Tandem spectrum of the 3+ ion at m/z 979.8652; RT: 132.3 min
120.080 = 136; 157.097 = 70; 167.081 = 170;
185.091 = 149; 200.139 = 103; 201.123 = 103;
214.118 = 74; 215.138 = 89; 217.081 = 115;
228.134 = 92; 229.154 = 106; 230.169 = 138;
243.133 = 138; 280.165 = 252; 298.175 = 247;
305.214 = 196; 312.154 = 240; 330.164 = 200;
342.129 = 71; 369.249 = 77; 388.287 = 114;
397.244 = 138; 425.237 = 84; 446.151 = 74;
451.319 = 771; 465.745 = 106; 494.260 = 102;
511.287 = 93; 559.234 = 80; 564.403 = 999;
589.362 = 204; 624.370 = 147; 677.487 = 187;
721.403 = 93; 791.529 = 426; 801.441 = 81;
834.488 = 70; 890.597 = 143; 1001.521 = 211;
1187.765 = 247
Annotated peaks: 120.080 = F immonium, 157.097 = int. PS-CO, 167.081 = int. PS-H2O, 185.091 = int. PS, 200.139 = int. NI-CO, 201.123 = int. SL, 214.118 = int. VN, 215.138 = a2, 217.081 = int. ES, 228.134 = int. NI, 243.133 = b2, 280.165 = int. IPS-H2O, 298.175 = int. IPS, 305.214 = whole tag, 312.154 = b3-H2O, 330.164 = b3, 397.244 = int. PSLV, 425.237 = b4-H2O, 446.151 = int. SEDN, 451.319 = y1, 511.287 = int. PSLVN, 564.403 = y2, 624.370 = int. PSLVNI, 677.487 = y3, 791.529 = y4, 890.597 = y5, 1187.765 = y8
First choice: LESLMGSVDLFSEDNIPSLVNILK(+304.21), probability 0.90
Modifications: a TMTpro tag on K24
Monoisotopic mass: 2936.5741 Da
Precursor error: -0.1 ppm
Bond coverage: 8 of 23
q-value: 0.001
Protein: Myb-binding protein 1A (Mybbp1a, Q7TPV4)
Protein positions: 227-250
Species: Mus musculus

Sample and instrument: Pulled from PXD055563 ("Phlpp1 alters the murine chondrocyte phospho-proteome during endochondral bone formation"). The material is from Mus musculus. Sample conditions: material: chondrocytes; extract: total protein (unenriched); fraction: 09. Enzymatic digestion was performed using trypsin. Analysis was carried out on Orbitrap Fusion Lumos.